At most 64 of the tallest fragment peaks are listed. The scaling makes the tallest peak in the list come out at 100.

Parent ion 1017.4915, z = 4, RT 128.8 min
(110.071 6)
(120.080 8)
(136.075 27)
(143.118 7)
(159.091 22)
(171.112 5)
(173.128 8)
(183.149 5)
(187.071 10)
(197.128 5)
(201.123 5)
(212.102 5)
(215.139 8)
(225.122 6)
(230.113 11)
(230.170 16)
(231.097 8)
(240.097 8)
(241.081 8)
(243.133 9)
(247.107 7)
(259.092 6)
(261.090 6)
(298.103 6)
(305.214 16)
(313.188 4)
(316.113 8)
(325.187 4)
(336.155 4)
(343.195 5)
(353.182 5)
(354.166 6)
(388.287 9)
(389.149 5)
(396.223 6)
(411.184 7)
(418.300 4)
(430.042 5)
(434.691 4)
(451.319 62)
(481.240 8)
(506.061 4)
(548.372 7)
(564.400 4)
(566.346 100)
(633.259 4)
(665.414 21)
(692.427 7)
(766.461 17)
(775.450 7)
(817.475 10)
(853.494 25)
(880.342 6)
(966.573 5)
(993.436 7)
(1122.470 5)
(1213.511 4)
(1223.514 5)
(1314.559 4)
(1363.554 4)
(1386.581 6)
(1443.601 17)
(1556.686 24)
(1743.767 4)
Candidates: {"VAYTEADYYHTELWMEQALTQLEEGELSTVDK(+304.21)": "90%"}
Modified residues: a TMTpro tag on K32; Molecular formula: C175[13C]7H273N39[15N]2O62S; Intensity explained: 75%; Backbone bonds with an ion: 11 of 31; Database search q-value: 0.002; Protein match: Prolyl 4-hydroxylase subunit alpha-1 (P4ha1, Q60715); Residues: 173-204; Protein's organism: Mus musculus; Measured neutral mass: 4065.937 Da; Order not fixed by the main ion series: V1-A2, Y3-H10, W14-E26
Fragment matches:
110.071: imm H
136.075: imm Y
143.118: a2
159.091: imm W
171.112: b2
173.128: int. LS-28
187.071: int. AD
197.128: int. LT-18
201.123: int. LS
212.102: int. TQ-18
215.139: int. LT
225.122: int. EL-18
230.113: int. TQ
231.097: int. TE
241.081: int. EE-18
243.133: int. EL
259.092: int. EE
261.090: int. ME
298.103: int. EAD-18
305.214: whole tag
313.188: int. QAL
316.113: int. EAD
325.187: int. LTQ-18
336.155: int. AYT
343.195: int. LTQ
389.149: int. MEQ
451.319: y1
481.240: int. HTEL
566.346: y2
665.414: y3
766.461: y4
853.494: y5
966.573: y6
1213.511: b10
1314.559: b11
1443.601: b12
1556.686: b13

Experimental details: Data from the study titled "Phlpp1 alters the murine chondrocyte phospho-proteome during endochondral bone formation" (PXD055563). Organism: Mus musculus. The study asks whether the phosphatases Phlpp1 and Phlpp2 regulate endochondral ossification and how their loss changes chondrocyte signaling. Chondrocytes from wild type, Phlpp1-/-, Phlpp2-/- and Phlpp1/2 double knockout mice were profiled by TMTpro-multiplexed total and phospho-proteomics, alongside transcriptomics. The digest was prepared with trypsin. Measurements were performed with Orbitrap Fusion Lumos as the instrument.